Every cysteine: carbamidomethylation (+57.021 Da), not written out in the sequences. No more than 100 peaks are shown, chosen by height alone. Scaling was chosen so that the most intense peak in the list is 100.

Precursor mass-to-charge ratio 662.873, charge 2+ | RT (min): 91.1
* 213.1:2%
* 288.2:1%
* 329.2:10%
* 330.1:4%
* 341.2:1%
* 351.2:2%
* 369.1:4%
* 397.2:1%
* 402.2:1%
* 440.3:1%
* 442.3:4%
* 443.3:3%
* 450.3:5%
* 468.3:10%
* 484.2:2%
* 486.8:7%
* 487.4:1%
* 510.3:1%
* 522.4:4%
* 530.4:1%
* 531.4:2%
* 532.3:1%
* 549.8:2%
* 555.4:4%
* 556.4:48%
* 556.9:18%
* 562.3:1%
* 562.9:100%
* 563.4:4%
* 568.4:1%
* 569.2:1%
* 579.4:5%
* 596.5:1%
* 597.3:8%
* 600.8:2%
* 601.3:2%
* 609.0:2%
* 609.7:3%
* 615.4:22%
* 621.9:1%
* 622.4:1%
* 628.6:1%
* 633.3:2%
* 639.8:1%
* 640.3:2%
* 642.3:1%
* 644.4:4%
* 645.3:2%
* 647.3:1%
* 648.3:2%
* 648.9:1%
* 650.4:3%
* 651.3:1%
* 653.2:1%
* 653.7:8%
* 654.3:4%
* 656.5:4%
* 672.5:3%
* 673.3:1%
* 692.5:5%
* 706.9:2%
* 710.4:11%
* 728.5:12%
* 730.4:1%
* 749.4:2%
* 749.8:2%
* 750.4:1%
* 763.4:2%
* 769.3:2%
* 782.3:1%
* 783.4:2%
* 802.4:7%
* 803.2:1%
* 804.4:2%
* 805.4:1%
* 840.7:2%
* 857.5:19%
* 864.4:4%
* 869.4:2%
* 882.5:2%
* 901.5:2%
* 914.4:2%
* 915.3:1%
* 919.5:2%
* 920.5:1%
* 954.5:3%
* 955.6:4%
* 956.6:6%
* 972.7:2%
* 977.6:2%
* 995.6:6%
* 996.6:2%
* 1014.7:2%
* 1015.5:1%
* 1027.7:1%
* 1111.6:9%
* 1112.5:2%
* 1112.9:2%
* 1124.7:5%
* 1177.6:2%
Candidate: SLPAVEIPTELR (confidence 0.99)
Mods: none
Formula: C59H101N15O19
Calculated monoisotopic mass: 1323.7398 Da
Matched intensity: 46%
Cleavages seen: 5 of 11
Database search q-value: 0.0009
Protein match: Uncharacterized protein (AB1Y20_009764, A0AB34K6U8)
Location: 134-145
Neutral mass: 1323.731 Da
Peptide ends: one end was not made by the enzyme
Fragment annotation: b4-H2O at 351.2, b4 at 369.1, b5-H2O at 450.3, b5 at 468.3, y10²⁺ at 562.9, b6-H2O at 579.4, b6 at 597.3, y5 at 615.4, precursor-H2O²⁺ at 653.7, b7-H2O at 692.5, b7 at 710.4, y6 at 728.5, y7 at 857.5, y8 at 956.6, y10 at 1124.7

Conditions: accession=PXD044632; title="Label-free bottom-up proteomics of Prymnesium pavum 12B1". Sample origin: Prymnesium parvum. The sample: strain: 12B1; material: lyophilized cell pellet; extract: tryptic peptides (urea/SDS lysate). Digestion was done with trypsin. Spectra were acquired by CID fragmentation; the instrument was Orbitrap Fusion. Fragment masses are of low resolution, good to about 0.5 m/z.